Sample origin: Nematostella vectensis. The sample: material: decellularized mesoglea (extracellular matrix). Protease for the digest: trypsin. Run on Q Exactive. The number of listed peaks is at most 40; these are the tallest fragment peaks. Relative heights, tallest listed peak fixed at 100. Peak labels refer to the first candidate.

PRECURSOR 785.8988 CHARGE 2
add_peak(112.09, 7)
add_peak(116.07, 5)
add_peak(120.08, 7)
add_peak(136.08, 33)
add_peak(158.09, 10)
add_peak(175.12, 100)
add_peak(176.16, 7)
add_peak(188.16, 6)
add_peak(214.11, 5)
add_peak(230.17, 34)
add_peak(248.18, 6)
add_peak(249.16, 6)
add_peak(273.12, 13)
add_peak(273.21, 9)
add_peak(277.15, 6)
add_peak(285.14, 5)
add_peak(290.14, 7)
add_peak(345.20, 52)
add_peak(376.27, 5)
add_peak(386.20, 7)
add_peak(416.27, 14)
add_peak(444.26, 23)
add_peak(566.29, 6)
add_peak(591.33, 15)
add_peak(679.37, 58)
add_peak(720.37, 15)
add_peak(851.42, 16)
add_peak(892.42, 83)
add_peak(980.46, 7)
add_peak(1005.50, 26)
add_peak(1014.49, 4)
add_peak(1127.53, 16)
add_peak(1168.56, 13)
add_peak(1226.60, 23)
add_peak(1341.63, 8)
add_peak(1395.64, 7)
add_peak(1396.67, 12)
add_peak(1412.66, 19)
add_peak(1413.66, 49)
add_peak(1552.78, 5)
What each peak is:
- R-NH3 immonium, 112.09
- F immonium, 120.08
- Y immonium, 136.08
- y1-NH3, 158.09
- y1, 175.12
- whole tag, 230.17
- int IY-CO, 249.16
- y2-NH3, 273.12
- int IY, 277.15
- y2, 290.14
- b1, 345.20
- y3-NH3, 386.20
- a2, 416.27
- b2, 444.26
- y4, 566.29
- b3, 591.33
- y5, 679.37
- b4, 720.37
- y7, 851.42
- b6, 892.42
- y8, 980.46
- b7, 1005.50
- y9, 1127.53
- b8, 1168.56
- y10, 1226.60
- b10, 1396.67
Interpretation: [TMT6plex]-DVFEGDIYLDR
How sure: 99%
Also possible: none
Molecular formula: C68[13C]4H108N15[15N]O23; Calculated mass: 1569.7878 Da; Precursor error: -3.0 ppm; Bonds covered: 9 of 10; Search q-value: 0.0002; Protein match: Metalloendopeptidase (NEMVEDRAFT_v1g140744, A7T0S0); Location: 1-11; Protein's organism: Nematostella vectensis; Neutral mass: 1569.783 Da